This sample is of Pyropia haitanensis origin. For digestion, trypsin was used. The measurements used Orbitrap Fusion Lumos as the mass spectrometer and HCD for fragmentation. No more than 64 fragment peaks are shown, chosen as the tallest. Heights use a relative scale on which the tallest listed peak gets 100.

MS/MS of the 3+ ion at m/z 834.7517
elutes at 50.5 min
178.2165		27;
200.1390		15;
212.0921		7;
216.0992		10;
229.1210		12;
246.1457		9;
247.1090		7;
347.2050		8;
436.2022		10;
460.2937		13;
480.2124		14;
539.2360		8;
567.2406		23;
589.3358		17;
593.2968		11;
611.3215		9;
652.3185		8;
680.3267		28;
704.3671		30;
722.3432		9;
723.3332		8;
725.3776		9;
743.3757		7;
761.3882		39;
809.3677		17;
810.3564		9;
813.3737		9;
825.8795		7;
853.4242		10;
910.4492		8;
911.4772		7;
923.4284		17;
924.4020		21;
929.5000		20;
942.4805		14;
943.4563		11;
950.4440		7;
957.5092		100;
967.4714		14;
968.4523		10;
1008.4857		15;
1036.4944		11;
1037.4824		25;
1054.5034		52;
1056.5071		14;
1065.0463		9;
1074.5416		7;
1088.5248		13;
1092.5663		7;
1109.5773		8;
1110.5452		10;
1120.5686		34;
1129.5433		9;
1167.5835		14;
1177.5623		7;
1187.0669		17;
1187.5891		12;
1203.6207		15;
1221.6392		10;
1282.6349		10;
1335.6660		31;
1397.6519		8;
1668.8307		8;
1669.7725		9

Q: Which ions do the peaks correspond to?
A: b(9) (957.5092) | y(10) (1054.5034) | b(7) (761.3882) | b(10) (1120.5686) | b(12) (1335.6660) | b(6) (704.3671) | y(10)-NH3 (1037.4824) | b(5) (589.3358) | b(2) (200.1390) | b(11)-H2O (1203.6207) | y(11) (1167.5835) | b(18)++ (942.4805) | y(9) (967.4714) | b(4) (460.2937) | y(2)-NH3 (229.1210) | y(22)++ (1187.5891) | y(10)-H2O (1036.4944) | y(7) (853.4242) | b(11) (1221.6392) | int TN (216.0992) | y(2) (246.1457) | b(11)++ (611.3215) | y(8) (910.4492) | b(3) (347.2050) | b(22)-NH3++ (1177.5623) | b(7)-H2O (743.3757) | y(9)-NH3 (950.4440)

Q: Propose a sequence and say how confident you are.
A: KAFLEDGPVYTNISGGPHMIENL [99%]

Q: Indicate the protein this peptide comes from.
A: PrxR (A0A0A7U1B7), residues 140 to 162.